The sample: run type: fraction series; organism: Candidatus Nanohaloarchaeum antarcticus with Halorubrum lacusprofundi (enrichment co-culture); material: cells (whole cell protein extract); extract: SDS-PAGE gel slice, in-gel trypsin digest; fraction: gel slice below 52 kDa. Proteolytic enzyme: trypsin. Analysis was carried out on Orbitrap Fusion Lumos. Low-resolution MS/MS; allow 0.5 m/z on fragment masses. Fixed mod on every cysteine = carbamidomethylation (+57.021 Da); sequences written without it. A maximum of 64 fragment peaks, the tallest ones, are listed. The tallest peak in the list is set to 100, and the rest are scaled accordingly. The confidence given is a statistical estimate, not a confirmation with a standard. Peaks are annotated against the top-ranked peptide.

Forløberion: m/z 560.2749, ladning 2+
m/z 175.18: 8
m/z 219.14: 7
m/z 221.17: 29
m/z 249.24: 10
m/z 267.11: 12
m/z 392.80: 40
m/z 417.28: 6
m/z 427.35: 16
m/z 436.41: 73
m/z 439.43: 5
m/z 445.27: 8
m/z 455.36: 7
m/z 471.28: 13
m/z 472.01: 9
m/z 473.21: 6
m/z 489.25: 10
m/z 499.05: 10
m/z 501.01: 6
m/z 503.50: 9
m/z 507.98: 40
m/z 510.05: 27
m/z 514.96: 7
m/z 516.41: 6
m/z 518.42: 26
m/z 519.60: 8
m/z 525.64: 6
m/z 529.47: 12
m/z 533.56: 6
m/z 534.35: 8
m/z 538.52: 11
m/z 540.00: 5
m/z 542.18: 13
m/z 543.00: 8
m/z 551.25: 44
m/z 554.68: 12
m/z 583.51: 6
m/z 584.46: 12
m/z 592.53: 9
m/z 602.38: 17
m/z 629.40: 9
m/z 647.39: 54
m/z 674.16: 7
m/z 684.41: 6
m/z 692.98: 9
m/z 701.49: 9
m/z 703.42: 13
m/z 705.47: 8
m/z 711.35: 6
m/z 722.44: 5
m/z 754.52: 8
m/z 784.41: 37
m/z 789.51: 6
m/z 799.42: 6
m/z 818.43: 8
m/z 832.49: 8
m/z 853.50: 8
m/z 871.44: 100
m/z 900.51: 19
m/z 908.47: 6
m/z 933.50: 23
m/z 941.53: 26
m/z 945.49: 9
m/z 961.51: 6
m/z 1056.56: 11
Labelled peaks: 175.18 -> y1, 221.17 -> a2, 249.24 -> b2, 392.80 -> y6++, 417.28 -> y3, 436.41 -> y7++, 445.27 -> a4, 455.36 -> b4-H2O, 510.05 -> y8++, 518.42 -> y4, 519.60 -> y4 isotope, 551.25 -> precursor-H2O++, 602.38 -> b5, 629.40 -> y5-H2O, 647.39 -> y5, 703.42 -> b6, 784.41 -> y6, 799.42 -> b7-NH3, 853.50 -> y7-H2O, 871.44 -> y7, 945.49 -> b8
Match: TFSHETLER 0.99
Modified residues: none
Elemental formula: C48H74N14O17
Mass error: -0.3 ppm
Backbone bonds with an ion: 7 of 8
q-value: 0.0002
Order not fixed by the main ion series: L7-E8